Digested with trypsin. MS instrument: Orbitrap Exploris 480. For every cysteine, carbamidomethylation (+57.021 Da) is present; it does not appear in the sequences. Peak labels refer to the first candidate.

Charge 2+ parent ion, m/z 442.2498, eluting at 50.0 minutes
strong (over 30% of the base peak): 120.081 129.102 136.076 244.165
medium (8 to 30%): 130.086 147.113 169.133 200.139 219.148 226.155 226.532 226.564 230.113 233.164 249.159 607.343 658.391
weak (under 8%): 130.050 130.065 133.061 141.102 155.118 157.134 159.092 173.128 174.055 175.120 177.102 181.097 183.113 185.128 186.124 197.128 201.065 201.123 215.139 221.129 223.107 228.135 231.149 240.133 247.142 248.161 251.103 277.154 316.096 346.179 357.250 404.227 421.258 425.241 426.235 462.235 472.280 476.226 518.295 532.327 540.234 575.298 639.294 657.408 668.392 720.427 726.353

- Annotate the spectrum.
  129.10 y1-H2O
130.09 y1-NH3
136.08 immonium Y
147.11 y1
226.16 y2-H2O
244.17 y2
249.16 a2
277.15 b2
346.18 b3-H2O
357.25 y3
607.34 y5
720.43 y6

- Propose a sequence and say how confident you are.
  YLSYLPK (95%)

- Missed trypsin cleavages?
  No site was missed.

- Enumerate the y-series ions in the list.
  y1, y2, y3, y5 and y6.